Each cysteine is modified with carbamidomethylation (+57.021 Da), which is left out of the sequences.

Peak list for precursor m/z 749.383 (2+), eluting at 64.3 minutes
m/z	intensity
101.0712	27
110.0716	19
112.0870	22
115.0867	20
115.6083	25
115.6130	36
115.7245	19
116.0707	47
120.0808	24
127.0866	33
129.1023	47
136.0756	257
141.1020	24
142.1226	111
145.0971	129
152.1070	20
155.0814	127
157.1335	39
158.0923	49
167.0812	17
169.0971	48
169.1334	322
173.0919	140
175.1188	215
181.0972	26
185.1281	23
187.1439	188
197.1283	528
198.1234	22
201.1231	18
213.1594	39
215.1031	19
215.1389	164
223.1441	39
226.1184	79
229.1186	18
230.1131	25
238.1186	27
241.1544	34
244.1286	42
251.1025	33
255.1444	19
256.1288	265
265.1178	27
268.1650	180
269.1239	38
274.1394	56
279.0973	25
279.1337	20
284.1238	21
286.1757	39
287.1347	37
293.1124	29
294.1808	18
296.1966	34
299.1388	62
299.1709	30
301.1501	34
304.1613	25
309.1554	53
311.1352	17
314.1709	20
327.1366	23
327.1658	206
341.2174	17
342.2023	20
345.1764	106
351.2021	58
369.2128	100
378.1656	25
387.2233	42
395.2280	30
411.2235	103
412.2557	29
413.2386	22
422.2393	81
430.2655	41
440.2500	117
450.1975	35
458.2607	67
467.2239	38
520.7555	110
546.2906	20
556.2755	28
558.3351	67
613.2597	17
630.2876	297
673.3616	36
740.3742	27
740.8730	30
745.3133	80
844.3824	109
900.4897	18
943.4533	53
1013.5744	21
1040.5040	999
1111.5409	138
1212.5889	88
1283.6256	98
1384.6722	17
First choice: ITATAPVVDYYER (99%)
Molecular formula: C68H104N16O22
Monoisotopic mass: 1496.7511 Da
Share of listed intensity explained: 74%
Bonds covered: 12 of 12
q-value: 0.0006
Protein match: Adenylate kinase isoenzyme 1 (Bm14014, A0A0H5S4P3)
Position in protein: 166-178
Measured neutral mass: 1496.751 Da
Peptide ends: one end was not made by the enzyme
Matched peaks:
112.0870: Imm-R-17
136.0756: Imm-Y
141.1020: AP-28 internal
145.0971: TA-28 internal
155.0814: TA-18 internal
158.0923: y1-17
169.0971: AP internal
173.0919: TA internal
175.1188: y1
187.1439: a2
197.1283: b2-18
215.1031: VD internal
215.1389: b2
226.1184: ATA-18 internal
244.1286: ATA internal
251.1025: DY-28 internal
256.1288: TAT-18 internal
265.1178: YE-28 internal
268.1650: b3-18
274.1394: TAT internal
279.0973: DY internal
286.1757: b3
287.1347: y2-17
293.1124: YE internal
296.1966: PVV internal
299.1388: YY-28 internal
304.1613: y2
314.1709: VVD internal
327.1366: YY internal
345.1764: TATA internal
369.2128: b4-18
378.1656: VDY internal
387.2233: b4
411.2235: PVVD internal
430.2655: a5
440.2500: b5-18
450.1975: y3-17
458.2607: b5
467.2239: y3
520.7555: y8^2
556.2755: y9^2
613.2597: y4-17
630.2876: y4
740.3742: precursor-18^2
740.8730: precursor-17^2
745.3133: y5
844.3824: y6
943.4533: y7
1040.5040: y8
1111.5409: y9
1212.5889: y10
1283.6256: y11
1384.6722: y12

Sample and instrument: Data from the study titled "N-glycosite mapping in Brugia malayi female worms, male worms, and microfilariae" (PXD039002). Origin (species): Brugia malayi. Recorded for this sample: material: microfilariae; time: microfilariae; treatment: PNGase F deglycosylation in 18O water; extract: total tryptic peptides (no enrichment). Enzymatic digestion was performed using trypsin. Spectra were acquired by HCD fragmentation; the instrument was Q Exactive.